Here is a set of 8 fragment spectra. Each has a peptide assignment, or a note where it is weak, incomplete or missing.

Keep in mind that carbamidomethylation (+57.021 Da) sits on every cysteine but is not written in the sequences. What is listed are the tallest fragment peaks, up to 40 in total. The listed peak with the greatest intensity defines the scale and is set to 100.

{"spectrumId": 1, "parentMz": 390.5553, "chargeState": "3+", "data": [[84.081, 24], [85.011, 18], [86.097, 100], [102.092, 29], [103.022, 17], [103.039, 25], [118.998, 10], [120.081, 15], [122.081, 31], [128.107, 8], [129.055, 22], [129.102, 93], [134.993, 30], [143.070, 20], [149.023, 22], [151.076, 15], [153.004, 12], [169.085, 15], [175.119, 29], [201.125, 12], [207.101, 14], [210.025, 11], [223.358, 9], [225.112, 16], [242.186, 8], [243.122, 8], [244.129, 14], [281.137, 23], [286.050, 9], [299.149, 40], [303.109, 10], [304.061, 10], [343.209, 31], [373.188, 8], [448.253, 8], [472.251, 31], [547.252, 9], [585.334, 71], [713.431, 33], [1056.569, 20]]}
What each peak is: y1 = 175.12 | y3 = 343.21 | y4 = 472.25 | y6 = 713.43 | y9 = 1056.57 | a2 = 201.13 | precursor++ = 585.33 | immonium K-NH3 = 84.08 | immonium L/I = 86.10
Assignment: IDDLKIEPAR, secure
Molecular formula: C51H88N14O17
Precursor mass error: -1.0 ppm
Bonds covered: 5 of 9
From protein: U3 small nucleolar RNA-associated protein 20 (UTP20, P35194)

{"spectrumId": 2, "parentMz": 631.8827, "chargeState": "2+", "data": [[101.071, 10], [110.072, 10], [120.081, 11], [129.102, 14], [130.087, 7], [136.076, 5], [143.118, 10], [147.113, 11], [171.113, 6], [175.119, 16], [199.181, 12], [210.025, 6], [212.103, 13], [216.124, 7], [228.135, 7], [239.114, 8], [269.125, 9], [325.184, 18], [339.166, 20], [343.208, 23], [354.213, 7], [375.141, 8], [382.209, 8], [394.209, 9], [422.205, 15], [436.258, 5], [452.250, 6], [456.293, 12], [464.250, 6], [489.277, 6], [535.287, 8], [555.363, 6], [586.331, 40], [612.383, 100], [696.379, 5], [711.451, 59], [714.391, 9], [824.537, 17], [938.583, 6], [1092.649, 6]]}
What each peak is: y1 = 175.12 | y3 = 343.21 | y4 = 456.29 | y5 = 555.36 | y6 = 612.38 | y7 = 711.45 | y8 = 824.54 | y9 = 938.58 | y11 = 1092.65 | b2 = 171.11 | b3 = 228.14 | b4 = 325.18 | b5-NH3 = 422.21 | b6-NH3 = 535.29 | a2 = 143.12 | int PN = 212.10 | int GPN = 269.13 | int LGPN = 382.21
Assignment: GLGPNLVGVIPAR, secure
Molecular formula: C57H99N17O15
Precursor mass error: +0.2 ppm
Bonds covered: 10 of 12
From protein: Mitochondrial pyrimidine nucleotide transporter RIM2 (RIM2, P38127)

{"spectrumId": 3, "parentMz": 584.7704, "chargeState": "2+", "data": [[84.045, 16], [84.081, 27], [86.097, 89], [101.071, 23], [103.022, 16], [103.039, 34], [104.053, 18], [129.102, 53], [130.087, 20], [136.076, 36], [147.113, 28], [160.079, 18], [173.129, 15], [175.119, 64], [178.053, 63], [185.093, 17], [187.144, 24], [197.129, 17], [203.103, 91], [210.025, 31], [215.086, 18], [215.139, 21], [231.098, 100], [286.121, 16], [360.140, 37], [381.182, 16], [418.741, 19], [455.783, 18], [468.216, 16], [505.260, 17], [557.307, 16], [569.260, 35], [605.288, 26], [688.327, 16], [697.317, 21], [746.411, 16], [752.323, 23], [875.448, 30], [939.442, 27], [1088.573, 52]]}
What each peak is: y1 = 147.11 | y7 = 605.29 | y8 = 752.32 | y1-H2O = 129.10 | y1-NH3 = 130.09 | y8-CH4SO = 688.33 | b2-H2O = 215.09 | b3-H2O = 286.12 | immonium E-H2O = 84.05 | immonium K-NH3 = 84.08 | immonium L/I = 86.10 | immonium M = 104.05
Assignment: MTALM[Oxidation]GESGAGK, probable
Molecular formula: C46H81N13O18S2
Precursor mass error: -0.1 ppm
Bonds covered: 3 of 11

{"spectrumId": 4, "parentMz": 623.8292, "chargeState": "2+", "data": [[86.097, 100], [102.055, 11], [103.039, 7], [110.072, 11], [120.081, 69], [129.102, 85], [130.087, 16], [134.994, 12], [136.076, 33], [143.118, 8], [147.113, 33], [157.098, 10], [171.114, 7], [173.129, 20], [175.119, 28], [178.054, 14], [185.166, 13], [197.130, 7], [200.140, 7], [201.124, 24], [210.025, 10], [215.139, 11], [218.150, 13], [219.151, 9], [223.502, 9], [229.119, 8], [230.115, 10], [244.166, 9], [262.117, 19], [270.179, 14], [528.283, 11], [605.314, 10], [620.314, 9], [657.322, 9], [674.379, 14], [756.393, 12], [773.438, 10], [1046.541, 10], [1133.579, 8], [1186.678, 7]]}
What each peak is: y1 = 147.11 | y2 = 218.15 | y6 = 674.38 | y7 = 773.44 | y10 = 1046.54 | y11 = 1133.58 | b2 = 201.12 | y1-H2O = 129.10 | y1-NH3 = 130.09 | y2-H2O = 200.14 | a2 = 173.13 | immonium L/I = 86.10 | immonium E = 102.06
Assignment: LSGSEVVDELAK, secure
Molecular formula: C53H91N13O21
Precursor mass error: -1.1 ppm
Bonds covered: 6 of 11
From protein: CWF19-like protein DRN1 (DRN1, P53255)

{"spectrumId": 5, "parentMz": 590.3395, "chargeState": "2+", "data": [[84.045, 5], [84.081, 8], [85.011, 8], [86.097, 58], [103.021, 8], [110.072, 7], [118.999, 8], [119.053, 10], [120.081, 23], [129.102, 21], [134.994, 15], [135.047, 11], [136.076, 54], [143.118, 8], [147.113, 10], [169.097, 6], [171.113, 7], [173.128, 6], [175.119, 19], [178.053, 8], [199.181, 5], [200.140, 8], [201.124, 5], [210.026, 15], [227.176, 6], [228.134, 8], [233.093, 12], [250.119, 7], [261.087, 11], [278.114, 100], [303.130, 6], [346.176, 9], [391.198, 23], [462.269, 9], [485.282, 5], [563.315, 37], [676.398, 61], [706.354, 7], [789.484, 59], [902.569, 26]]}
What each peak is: y1 = 175.12 | y4 = 462.27 | y5 = 563.32 | y6 = 676.40 | y7 = 789.48 | y8 = 902.57 | b2 = 278.11 | b3 = 391.20 | b2-NH3 = 261.09 | a2 = 250.12 | int SI-CO = 173.13 | int IL-CO = 199.18 | int NI-CO = 200.14 | int SI = 201.12 | int IL = 227.18 | int NI = 228.13 | immonium L/I = 86.10 | immonium Y = 136.08
Assignment: YNILLTSISR, secure
Molecular formula: C53H90N14O16
Precursor mass error: -1.2 ppm
Bonds covered: 6 of 9
From protein: Signal recognition particle subunit SRP68 (SRP68, P38687)

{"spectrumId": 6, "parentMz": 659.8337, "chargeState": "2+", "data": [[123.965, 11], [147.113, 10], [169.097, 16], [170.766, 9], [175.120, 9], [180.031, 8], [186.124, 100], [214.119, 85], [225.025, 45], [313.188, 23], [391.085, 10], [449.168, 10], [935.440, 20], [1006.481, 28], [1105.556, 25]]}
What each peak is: y1 = 147.11 | y8 = 935.44 | y9 = 1006.48 | y10 = 1105.56 | b2 = 214.12 | b3 = 313.19 | a2 = 186.12
Assignment: NVVANSTDKNEK, probable
Molecular formula: C53H91N17O22
Precursor mass error: +0.3 ppm
Bonds covered: 4 of 11
From protein: Protein STU2 (STU2, P46675)

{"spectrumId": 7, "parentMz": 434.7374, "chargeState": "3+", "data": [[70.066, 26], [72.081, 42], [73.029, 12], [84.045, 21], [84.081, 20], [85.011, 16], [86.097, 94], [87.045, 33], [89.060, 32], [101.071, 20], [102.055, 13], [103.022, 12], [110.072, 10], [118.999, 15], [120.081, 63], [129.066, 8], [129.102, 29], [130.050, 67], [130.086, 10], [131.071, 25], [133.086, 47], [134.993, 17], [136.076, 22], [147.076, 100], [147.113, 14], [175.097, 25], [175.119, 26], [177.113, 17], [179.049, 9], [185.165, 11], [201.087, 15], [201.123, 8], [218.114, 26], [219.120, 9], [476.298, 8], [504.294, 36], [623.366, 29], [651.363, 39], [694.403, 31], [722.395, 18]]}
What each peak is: no ion series assigned
Assignment: unidentified

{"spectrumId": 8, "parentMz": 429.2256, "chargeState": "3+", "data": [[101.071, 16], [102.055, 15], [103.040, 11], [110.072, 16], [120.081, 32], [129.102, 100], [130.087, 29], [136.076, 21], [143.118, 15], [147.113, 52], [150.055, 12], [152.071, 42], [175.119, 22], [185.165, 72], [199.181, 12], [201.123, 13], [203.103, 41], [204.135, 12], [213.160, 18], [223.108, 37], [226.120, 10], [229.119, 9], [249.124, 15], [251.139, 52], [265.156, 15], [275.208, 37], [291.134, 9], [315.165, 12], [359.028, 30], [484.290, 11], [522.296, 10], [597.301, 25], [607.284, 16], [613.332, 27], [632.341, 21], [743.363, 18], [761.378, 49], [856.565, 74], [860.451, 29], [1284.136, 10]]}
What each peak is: no ion series assigned
Assignment: no confident match

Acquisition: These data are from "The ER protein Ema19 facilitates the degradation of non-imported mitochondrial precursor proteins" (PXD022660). The study's record names Chlamydomonas reinhardtii and Saccharomyces cerevisiae. Proteins were subjected to digestion with trypsin. Measurements were performed with Q Exactive HF as the instrument. The peak lists were processed by MaxQuant, which moves fragments of known charge to their 1+ m/z.